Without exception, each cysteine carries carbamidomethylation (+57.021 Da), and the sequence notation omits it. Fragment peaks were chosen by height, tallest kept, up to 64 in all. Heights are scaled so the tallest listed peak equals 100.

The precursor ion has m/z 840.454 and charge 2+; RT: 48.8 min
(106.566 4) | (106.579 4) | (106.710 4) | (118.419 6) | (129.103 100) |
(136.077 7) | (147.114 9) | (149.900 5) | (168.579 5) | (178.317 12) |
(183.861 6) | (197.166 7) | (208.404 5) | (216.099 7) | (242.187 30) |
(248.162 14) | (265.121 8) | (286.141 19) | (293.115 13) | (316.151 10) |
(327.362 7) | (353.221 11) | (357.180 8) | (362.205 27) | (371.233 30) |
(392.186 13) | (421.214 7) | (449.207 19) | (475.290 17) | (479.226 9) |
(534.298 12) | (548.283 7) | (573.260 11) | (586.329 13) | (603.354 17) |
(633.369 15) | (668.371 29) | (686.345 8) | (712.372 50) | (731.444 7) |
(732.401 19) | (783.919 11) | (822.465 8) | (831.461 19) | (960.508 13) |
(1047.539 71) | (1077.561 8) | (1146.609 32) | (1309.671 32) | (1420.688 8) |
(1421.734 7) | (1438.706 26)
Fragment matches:
147.114 y1 +K
248.162 y2 +T
362.205 y3 +N
475.290 y4 +I
603.354 y5 +Q
732.401 y6 +E
831.461 y7 +V
960.508 y8 +E
1047.539 y9 +S
1146.609 y10 +V
1309.671 y11 +Y
1438.706 y12 +E
783.919 y13++ +K
242.187 b2 +LK
371.233 b3 +E
534.298 b4 +Y
633.369 b5 +V
1077.561 b9
129.103 y1-H2O
586.329 y5-NH3
1420.688 y12-H2O
353.221 b3-H2O
216.099 internal NT
265.121 internal EY-CO
293.115 internal EY
316.151 internal VSE
357.180 internal VEQ
392.186 internal EYV
421.214 internal KEY
136.077 imm Y
Peptide call: LKEYVSEVEQINTK 99%
Elemental formula: C74H122N18O26
Calculated monoisotopic mass: 1678.8778 Da

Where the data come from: The peptides come from proteins digested with trypsin. Precursors were fragmented using HCD; instrument: Orbitrap Fusion Lumos.